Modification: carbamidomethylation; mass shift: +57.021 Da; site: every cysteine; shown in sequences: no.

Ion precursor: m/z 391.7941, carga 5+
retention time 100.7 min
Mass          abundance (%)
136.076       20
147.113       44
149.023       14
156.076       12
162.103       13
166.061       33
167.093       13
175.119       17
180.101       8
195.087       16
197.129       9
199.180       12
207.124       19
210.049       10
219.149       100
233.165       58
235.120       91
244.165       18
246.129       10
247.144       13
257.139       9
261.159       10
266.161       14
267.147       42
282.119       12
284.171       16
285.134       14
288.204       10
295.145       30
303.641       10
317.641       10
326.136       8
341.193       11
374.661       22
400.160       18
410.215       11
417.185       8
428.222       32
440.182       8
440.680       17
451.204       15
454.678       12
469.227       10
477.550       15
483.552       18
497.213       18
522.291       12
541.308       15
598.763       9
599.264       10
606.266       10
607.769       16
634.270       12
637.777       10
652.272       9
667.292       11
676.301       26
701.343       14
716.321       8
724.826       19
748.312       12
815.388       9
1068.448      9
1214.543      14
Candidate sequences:
1. IFFVPHFDHNCLSGHK	99%
Modified residues: only the fixed ones; Theoretical neutral mass: 1953.9308 Da; Precursor error: +1.7 ppm; Intensity explained: 43%; Cleavages seen: 11 of 15; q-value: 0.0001; Precursor neutral mass: 1953.934 Da; Residues the ladder does not order: I1-F2, F3-V4, F7-H9
Fragment assignments:
- 147.113: y1
- 284.171: y2
- 341.193: y3
- 428.222: y4
- 541.308: y5
- 701.343: y6
- 815.388: y7
- 1214.543: y10
- 607.769: y10++
- 676.301: y11++
- 451.204: y11+++
- 724.826: y12++
- 483.552: y12+++
- 261.159: b2
- 266.161: y2-H2O
- 267.147: y2-NH3
- 410.215: y4-H2O
- 598.763: y10-H2O++
- 599.264: y10-NH3++
- 667.292: y11-H2O++
- 716.321: y12-NH3++
- 233.165: a2
- 282.119: internal-SGH
- 400.160: internal-HFD
- 497.213: internal-PHFD
- 634.270: internal-PHFDH
- 748.312: internal-PHFDHN

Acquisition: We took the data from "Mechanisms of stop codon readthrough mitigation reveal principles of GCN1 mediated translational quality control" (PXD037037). The study's record names Caenorhabditis elegans and Homo sapiens. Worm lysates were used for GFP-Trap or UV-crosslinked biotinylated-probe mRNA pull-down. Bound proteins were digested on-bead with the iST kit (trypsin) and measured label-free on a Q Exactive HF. Protease for the digest: trypsin. Peptides were fragmented with HCD and the spectra were recorded on Q Exactive HF.